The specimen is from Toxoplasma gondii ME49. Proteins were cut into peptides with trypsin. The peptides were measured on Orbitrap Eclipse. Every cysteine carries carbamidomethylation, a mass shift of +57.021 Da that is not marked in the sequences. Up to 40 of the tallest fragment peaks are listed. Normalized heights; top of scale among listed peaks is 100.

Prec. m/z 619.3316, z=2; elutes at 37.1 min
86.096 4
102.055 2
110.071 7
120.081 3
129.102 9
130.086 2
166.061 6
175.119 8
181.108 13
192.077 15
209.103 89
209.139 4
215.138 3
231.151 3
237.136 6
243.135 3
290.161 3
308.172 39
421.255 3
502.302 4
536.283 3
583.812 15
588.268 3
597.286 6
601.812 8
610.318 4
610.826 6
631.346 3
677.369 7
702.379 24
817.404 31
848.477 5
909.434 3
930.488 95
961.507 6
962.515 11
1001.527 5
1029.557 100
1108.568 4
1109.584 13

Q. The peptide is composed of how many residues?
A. It has 11 residues.

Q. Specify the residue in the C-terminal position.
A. Arginine, i.e. R.

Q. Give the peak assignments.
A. 175.119: y1 +R, 502.302: y4 +EVV, 631.346: y5 +E, 702.379: y6 +A, 817.404: y7 +D, 930.488: y8 +L, 1029.557: y9 +V, 583.812: y10++ +H, 209.103: b2 +AH, 308.172: b3 +V, 421.255: b4 +L, 536.283: b5 +D, 290.161: b3-H2O, 181.108: a2, 209.139: HV-CO internal, 237.136: HV internal, 86.096: imm(L/I), 102.055: imm(E), 110.071: imm(H)

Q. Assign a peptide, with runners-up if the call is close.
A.
1. AHVLDAEEVVR, 99%

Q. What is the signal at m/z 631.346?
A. For m/z 631.346, the assignment is y5: the last 5 residues (EEVVR), charge 1+.

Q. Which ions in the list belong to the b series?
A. b2, b3, b4 and b5.

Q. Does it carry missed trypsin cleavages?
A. No missed cleavages.